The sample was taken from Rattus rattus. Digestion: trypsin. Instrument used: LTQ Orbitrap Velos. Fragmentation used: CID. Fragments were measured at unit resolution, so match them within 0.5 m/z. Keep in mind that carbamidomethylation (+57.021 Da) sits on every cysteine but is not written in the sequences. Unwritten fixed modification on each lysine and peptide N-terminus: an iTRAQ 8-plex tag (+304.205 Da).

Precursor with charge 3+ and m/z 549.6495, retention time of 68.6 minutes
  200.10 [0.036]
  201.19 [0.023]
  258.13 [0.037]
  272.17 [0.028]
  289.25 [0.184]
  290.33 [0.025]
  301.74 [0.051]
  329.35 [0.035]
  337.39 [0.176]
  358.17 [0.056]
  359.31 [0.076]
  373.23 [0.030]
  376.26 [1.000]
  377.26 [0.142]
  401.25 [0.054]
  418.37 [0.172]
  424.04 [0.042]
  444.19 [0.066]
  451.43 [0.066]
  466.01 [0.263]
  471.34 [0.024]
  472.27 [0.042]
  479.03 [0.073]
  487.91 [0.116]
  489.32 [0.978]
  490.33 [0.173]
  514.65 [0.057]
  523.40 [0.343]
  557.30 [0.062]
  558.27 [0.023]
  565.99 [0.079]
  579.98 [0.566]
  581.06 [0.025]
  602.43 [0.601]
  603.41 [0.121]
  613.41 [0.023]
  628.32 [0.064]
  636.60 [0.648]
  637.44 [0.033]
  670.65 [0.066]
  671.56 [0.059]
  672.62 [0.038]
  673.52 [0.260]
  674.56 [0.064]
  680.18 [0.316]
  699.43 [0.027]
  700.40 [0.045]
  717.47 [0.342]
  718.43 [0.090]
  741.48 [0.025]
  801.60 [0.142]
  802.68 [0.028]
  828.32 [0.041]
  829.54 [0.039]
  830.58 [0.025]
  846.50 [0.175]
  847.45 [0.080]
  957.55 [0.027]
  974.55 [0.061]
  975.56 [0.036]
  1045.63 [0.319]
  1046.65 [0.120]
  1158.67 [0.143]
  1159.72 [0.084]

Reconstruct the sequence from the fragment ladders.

Neutral precursor mass: 1645.927 Da, from m/z 549.6495 at charge 3+.

From the C-terminus, the y series, with water plus one proton (19.018) as its origin:
y2 289.25: +270.23 = a gap consistent with N + R
y3 376.26: +87.01 = S
y4 489.32: +113.06 = L/I
y5 602.43: +113.11 = L/I
y6 717.47: +115.04 = D
y7 846.50: +129.03 = E
y8 974.55: +128.05 = Q
y10 1158.67: +184.12 = a gap consistent with A + L/I, or P + S
Whole peptide (MH+) minus the last y ion: 488.26 = a gap consistent with A + L/I, or P + S, after taking off the terminal +304.21

b ions: N-terminus first, starting mass one proton (1.007):
b1 418.37: +417.36 = L/I with the terminal +304.21
b(n) 673.52: +255.15 = a gap consistent with R + V
b(n) 801.60: +128.08 = Q

From b 418.37, y 1158.67 and the neutral mass: 70.90 = A

Sequence with mass gaps: LA[184.12]QEDLLS[270.23]. I and L are not distinguished.

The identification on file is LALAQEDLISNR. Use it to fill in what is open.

Gap 184.12 -> LA (184.121)
Gap 270.23 -> NR (270.144)
The peptide's calculated mass is 1645.931 Da.

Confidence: 99%
Marked peaks:
272.17,y(2)-NH3
289.25,y(2)
337.39,b(4)++
358.17,y(3)-H2O
376.26,y(3)
377.26,y(3) isotope
418.37,b(1)
466.01,b(6)++
472.27,y(4)-NH3
487.91,y(8)++
489.32,y(4)
490.33,y(4) isotope
523.40,y(9)++ or b(7)++
579.98,y(10)++ or b(8)++
602.43,y(5)
603.41,y(5) isotope
636.60,b(9)++
673.52,b(4)
674.56,b(4) isotope
680.18,b(10)++
699.43,y(6)-H2O
700.40,y(6)-NH3
717.47,y(6)
718.43,y(6) isotope
801.60,b(5)
802.68,b(5) isotope
846.50,y(7)
847.45,y(7) isotope
957.55,y(8)-NH3
974.55,y(8)
975.56,y(8) isotope
1045.63,y(9) or b(7)
1158.67,y(10)
1159.72,y(10) isotope